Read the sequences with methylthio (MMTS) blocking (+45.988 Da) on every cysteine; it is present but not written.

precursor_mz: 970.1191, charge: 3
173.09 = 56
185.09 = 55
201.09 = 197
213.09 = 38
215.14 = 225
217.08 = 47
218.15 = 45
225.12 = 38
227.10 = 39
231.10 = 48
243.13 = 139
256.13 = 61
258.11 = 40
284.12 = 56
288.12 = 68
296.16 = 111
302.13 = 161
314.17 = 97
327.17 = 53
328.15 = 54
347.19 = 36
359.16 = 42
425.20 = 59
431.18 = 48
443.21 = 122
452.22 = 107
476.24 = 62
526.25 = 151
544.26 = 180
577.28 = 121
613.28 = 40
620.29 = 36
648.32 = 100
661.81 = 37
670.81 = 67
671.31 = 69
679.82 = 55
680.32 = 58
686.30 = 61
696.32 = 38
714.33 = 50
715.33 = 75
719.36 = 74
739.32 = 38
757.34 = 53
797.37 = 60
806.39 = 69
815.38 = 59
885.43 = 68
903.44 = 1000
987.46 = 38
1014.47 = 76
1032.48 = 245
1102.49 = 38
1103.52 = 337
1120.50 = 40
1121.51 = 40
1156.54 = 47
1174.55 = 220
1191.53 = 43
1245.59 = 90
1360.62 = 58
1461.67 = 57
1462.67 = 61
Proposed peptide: EIAETPETTTTTTATDAAAEPSAATEEAK
Estimated probability: 99%
Modifications: none; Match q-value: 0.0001; Organism: Marchantia polymorpha; Precursor neutral mass: 2907.335 Da; Stretches of unproven order: E1-I2, P6-T11, T12-A14, A28-K29
Interpreted peaks:
mz,ion
173.09,internal-TA
185.09,internal-PS
201.09,internal-AE
213.09,internal-ET-H2O
215.14,a_2
217.08,internal-TD
218.15,y_2
225.12,b_2-H2O
227.10,internal-PE
231.10,internal-ET
243.13,b_2
256.13,internal-PSA
258.11,internal-DAA
284.12,internal-AET-H2O
288.12,internal-ATD
296.16,b_3-H2O
302.13,internal-AET
314.17,b_3
327.17,internal-PSAA
328.15,internal-ETP
347.19,y_3
359.16,internal-ATDA
425.20,b_4-H2O
431.18,internal-ATEE
443.21,b_4
452.22,y_9(2+)
476.24,y_4
526.25,b_5-H2O
544.26,b_5
577.28,y_5
648.32,y_6
719.36,y_7
806.39,y_8
885.43,y_9-H2O
903.44,y_9
1014.47,y_10-H2O
1032.48,y_10
1103.52,y_11
1156.54,b_11-H2O
1174.55,b_11
1245.59,y_13
1360.62,y_14
1461.67,y_15
1462.67,y_15 13C

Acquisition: Derived from Marchantia polymorpha. Digest: trypsin. MS instrument: Orbitrap Exploris 480 | fragmentation: HCD.